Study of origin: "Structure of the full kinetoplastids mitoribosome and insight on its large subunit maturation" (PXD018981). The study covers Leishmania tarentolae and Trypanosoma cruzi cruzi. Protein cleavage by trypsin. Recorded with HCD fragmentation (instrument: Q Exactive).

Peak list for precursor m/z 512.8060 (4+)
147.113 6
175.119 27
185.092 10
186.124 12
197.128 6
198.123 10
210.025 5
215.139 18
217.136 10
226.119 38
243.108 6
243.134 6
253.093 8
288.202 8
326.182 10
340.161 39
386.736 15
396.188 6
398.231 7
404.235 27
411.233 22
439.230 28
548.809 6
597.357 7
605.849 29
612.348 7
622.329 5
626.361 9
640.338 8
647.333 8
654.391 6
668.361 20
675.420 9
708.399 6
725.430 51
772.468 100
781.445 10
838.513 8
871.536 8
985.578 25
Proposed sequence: IKQVGAGAIPQNVPGTTKLR, probability 90%
Explained intensity: 72%; Cleavages seen: 9 of 19; Source protein: Uncharacterized protein (LtaPh_3549900, A0A640KU21)
Matched peaks:
| m/z | ion |
|---|---|
| 175.12 | y1+ |
| 197.13 | int. VP |
| 198.12 | int. PQ-CO |
| 226.12 | int. PQ |
| 243.11 | int. QN |
| 288.20 | y2+ |
| 340.16 | int. PQN |
| 386.74 | y7++ |
| 404.24 | y11+++ |
| 439.23 | int. PQNV |
| 548.81 | y10-NH3++ |
| 605.85 | y11++ |
| 654.39 | b7+ |
| 675.42 | y6+ |
| 708.40 | b8-NH3+ |
| 725.43 | b8+ |
| 772.47 | y7+ |
| 781.45 | y16-H2O++ |
| 838.51 | b9+ |
| 871.54 | y8+ |
| 985.58 | y9+ |